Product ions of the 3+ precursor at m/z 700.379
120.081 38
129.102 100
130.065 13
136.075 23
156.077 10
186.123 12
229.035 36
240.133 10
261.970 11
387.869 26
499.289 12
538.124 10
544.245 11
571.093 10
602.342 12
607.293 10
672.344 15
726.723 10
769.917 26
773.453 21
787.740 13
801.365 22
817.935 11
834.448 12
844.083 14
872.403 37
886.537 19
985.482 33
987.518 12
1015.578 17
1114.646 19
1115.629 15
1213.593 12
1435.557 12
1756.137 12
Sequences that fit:
  KEEVGEEAIVELVENGKKV 0.90
Protein match: Myosin-9 (MYH9, P35579) | Residues: 47-65 | Organism: Homo sapiens | Order taken from the database: K1-E7, V13-V19
Peak annotations:
b2-H2O 240.13
y9-H2O++ 499.29
b11++ 607.29
y14-H2O++ 769.92
y7 773.45
b7 801.37
b8 872.40
y8 886.54
b9 985.48
y9 1015.58
y10 1114.65
b11 1213.59

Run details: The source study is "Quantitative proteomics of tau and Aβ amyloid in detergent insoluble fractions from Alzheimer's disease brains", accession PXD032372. The sample was sourced from Homo sapiens. Conditions of this sample: material: frontal cortex; clinical group: Alzheimer's disease. Proteolytic enzyme: Lys-N. The mass spectrometer used was Orbitrap Eclipse, with HCD as the fragmentation method.